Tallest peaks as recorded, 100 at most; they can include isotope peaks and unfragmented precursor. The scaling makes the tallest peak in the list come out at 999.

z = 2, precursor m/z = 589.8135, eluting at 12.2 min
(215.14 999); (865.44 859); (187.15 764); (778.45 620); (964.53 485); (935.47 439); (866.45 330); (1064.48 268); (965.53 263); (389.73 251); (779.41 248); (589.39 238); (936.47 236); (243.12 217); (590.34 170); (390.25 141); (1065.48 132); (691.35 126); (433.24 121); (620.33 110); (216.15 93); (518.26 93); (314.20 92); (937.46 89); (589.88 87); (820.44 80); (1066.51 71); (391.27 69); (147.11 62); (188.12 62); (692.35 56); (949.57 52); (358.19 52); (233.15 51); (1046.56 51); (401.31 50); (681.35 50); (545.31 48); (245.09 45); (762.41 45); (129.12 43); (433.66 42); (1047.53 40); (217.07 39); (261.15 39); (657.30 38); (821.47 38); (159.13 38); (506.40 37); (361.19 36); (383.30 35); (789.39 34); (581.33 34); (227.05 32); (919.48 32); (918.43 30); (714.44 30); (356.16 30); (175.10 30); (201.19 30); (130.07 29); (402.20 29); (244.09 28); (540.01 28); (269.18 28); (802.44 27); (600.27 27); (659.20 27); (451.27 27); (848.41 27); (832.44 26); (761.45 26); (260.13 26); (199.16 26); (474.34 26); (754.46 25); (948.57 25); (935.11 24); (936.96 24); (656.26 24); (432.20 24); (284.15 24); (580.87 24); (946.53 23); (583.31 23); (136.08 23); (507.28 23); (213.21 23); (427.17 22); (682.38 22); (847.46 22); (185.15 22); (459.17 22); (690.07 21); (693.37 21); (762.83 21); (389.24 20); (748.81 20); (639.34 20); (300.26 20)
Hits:
1. TLVSPYQAGSR (confidence 99%)
PTMs: none | Molecular formula: C51H83N15O17 | Protein: DNA ligase (lig, A9A3K1) | Residues: 407-417 | Protein's organism: Nitrosopumilus maritimus | Observed mass: 1177.612 Da
What each peak is: 215.14 -> b2, 865.44 -> y8, 187.15 -> a2, 778.45 -> y7, 964.53 -> y9, 866.45 -> y8 isotope, 965.53 -> y9 isotope, 389.73 -> y7++, 779.41 -> y7 isotope, 390.25 -> y4, 433.24 -> y8++, 518.26 -> y5, 314.20 -> b3, 401.31 -> b4, 681.35 -> y6, 245.09 -> y2-NH3, 383.30 -> b4-H2O, 789.39 -> b7, 175.10 -> y1, 848.41 -> y8-NH3, 832.44 -> a8, 946.53 -> y9-H2O, 136.08 -> imm. Y, 682.38 -> y6 isotope, 847.46 -> y8-H2O

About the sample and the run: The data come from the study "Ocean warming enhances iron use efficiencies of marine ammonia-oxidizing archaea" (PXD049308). The material is from Nitrosopumilus maritimus SCM1. Recorded for this sample: strain: SCM1; material: whole cells; medium: trace metal clean medium with 1 mM ammonia. The proteins underwent trypsin digestion. Source instrument: Orbitrap Fusion. Expect fragment mass errors of up to 0.5 m/z.